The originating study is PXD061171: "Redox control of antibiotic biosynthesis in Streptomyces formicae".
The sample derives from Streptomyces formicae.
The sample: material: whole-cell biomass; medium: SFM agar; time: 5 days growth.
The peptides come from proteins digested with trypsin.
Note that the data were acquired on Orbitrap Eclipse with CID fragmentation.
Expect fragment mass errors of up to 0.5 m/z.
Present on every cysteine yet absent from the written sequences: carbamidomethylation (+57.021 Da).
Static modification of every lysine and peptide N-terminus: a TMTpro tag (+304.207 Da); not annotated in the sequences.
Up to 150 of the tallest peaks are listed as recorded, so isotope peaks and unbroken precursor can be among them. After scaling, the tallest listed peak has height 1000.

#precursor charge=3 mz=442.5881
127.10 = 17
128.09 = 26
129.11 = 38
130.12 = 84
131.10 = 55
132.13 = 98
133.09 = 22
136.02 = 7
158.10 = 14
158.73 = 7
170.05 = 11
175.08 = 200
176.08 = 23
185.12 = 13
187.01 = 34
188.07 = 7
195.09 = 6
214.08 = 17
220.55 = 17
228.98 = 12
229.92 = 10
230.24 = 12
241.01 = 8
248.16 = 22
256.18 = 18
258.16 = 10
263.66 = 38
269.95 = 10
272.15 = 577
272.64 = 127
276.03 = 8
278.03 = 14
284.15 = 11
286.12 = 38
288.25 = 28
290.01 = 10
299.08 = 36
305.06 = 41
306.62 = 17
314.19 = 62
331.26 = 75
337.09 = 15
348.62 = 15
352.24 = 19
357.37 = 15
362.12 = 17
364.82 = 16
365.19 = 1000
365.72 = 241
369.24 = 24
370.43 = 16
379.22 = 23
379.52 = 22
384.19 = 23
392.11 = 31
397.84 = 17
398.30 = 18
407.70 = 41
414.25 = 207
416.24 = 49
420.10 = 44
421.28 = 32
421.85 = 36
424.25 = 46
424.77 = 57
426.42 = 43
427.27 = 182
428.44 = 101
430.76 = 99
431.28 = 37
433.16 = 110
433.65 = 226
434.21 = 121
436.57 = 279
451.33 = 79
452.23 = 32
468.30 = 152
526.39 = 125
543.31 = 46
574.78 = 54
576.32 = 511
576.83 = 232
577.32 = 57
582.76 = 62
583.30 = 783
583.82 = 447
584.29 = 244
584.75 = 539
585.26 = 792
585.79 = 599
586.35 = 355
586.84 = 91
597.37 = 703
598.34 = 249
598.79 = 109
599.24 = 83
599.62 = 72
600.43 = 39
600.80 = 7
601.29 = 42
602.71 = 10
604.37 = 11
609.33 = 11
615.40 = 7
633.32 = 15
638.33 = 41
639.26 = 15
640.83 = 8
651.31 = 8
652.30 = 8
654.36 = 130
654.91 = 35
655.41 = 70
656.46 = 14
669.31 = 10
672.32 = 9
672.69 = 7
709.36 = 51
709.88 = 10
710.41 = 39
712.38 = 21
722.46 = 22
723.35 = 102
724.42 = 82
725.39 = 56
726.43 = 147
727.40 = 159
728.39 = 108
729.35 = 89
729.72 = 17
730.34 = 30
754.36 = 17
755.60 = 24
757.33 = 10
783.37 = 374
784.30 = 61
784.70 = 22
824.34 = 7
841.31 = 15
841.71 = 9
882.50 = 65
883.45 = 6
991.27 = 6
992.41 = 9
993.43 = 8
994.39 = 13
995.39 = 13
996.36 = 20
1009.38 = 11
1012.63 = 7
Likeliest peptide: YEGEVIRR [very strong]
Calculated mass: 1324.7424 Da | Backbone bonds with an ion: 7 of 7 | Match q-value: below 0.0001 | Protein: Large ribosomal subunit protein uL6 (rplF, A0A291QE32) | Position in protein: 165-172 | Taxon: Streptomyces formicae | Order taken from the database: none
Peak labels: 365.19 = y6^2, 597.37 = b2, 272.15 = y4^2, 576.32 = b7^2, 783.37 = b4, 436.57 = prec-18^3, 598.34 = b2+i, 175.08 = y1, 427.27 = y3-17, 468.30 = b1, 654.36 = b3, 526.39 = y4-17, 331.26 = y2, 882.50 = b5, 314.19 = y2-17, 784.30 = b4+i, 543.31 = y4, 883.45 = b5+i